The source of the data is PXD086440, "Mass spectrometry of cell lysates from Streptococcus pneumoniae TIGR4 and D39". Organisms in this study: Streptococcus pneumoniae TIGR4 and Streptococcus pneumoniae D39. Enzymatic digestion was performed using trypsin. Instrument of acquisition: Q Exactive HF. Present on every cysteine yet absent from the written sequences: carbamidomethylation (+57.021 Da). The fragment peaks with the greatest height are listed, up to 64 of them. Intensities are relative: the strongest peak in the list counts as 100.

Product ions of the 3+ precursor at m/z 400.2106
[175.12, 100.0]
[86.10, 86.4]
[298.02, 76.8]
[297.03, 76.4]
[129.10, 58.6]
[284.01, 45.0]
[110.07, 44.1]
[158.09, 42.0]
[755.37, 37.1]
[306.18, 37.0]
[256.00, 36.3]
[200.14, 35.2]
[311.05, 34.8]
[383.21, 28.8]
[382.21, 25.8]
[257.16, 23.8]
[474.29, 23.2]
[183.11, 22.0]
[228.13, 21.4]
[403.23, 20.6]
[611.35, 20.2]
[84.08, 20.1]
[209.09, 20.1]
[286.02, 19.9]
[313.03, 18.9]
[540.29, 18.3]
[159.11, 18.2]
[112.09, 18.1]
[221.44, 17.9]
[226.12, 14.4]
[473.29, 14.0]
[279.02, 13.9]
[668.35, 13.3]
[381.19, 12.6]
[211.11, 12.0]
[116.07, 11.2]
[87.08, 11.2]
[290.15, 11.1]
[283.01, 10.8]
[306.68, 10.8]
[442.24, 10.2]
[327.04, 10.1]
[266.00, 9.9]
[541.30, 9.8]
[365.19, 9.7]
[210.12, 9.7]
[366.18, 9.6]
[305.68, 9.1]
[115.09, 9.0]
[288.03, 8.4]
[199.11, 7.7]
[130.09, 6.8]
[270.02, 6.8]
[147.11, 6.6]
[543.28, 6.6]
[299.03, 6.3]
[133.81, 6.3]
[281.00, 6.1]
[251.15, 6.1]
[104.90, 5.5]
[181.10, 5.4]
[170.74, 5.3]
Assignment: LSDKSQHLDR
How sure: 0.99
Chemical formula: C49H83N17O18; Error: -0.2 ppm; Species: Streptococcus pneumoniae; Measured neutral mass: 1197.610 Da; Stretches of unproven order: L1-D3
Ion assignments:
imm. K-NH3	84.08
imm. L/I	86.10
imm. H	110.07
imm. R-NH3	112.09
y1-NH3	158.09
y1	175.12
b2-H2O	183.11
y2	290.15
internal HLD	366.18
y3	403.23
y7^2	442.24
y4	540.29
y5	668.35
y6	755.37